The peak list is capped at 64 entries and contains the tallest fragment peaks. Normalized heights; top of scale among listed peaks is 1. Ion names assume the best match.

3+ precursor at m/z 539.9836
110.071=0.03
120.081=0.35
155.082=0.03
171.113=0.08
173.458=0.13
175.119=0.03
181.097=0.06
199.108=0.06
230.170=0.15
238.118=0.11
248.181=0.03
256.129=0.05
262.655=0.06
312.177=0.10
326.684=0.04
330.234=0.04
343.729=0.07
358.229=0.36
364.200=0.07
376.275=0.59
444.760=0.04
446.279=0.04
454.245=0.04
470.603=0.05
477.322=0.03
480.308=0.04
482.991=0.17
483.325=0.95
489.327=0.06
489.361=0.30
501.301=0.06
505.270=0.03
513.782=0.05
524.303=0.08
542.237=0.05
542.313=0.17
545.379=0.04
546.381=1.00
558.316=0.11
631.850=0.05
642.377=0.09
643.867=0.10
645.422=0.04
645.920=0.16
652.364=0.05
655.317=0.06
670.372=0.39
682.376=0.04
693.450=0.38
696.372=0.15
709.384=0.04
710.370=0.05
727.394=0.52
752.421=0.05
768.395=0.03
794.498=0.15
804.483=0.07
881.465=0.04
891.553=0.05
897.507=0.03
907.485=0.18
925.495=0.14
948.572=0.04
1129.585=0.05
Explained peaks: 376.275 y1, 489.361 y2, 546.381 y3, 693.450 y4, 794.498 y5, 891.553 y6, 446.279 y6^2, 948.572 y7, 358.229 b1, 542.313 b3, 670.372 b4, 727.394 b5, 925.495 b7, 1129.585 b9, 524.303 b3-H2O, 652.364 b4-H2O, 709.384 b5-H2O, 710.370 b5-NH3, 907.485 b7-H2O, 330.234 a1, 642.377 a4, 155.082 internal-GP, 171.113 internal-GI, 181.097 internal-PT-H2O, 199.108 internal-PT, 238.118 internal-GPT-H2O, 256.129 internal-GPT, 120.081 immonium F, 230.170 cleaved tag
Putative peptide: (tmt)-QPSQGPTFGIK(tmt) 0.99
Mods: a TMT 6/10/11-plex tag on the N-terminus and a TMT 6/10/11-plex tag on K11 | Calculated mass: 1616.9292 Da | Error: -0.1 ppm | Bonds covered: 9 of 10 | Protein: C-1-tetrahydrofolate synthase, cytoplasmic (MTHFD1, P11586) | Protein positions: 411-421 | Measured neutral mass: 1616.929 Da

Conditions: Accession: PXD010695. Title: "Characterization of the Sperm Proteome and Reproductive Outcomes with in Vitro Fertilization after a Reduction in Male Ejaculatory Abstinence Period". Sample organism: Homo sapiens. Sample conditions: material: sperm from semen; clinical group: normal. The digestion used trypsin. Instrument: Orbitrap Fusion (fragmentation by HCD).